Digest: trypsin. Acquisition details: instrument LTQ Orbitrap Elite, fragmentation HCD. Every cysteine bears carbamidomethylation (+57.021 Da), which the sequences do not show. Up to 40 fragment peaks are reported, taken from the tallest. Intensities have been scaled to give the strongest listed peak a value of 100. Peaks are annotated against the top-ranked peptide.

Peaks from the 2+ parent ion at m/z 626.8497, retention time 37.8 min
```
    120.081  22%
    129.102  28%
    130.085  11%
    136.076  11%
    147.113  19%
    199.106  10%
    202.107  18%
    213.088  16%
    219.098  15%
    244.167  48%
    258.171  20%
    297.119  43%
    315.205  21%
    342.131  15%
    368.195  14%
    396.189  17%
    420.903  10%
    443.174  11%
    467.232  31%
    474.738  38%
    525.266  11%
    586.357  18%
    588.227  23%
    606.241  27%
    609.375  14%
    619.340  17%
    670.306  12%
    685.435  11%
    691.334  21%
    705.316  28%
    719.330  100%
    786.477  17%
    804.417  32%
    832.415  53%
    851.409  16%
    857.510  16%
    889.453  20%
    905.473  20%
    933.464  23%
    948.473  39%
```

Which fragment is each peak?
147.113 (y1+) | 315.205 (y3+) | 586.357 (y6+) | 685.435 (y7+) | 786.477 (y8+) | 857.510 (y9+) | 297.119 (b3+) | 396.189 (b4+) | 467.232 (b5+) | 129.102 (y1-H2O+) | 130.085 (y1-NH3+) | 368.195 (a4+)

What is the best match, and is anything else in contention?
[Gln->pyro-Glu]-QGQVATVLSAPAK
Assignment confidence: 0.98
Also possible: none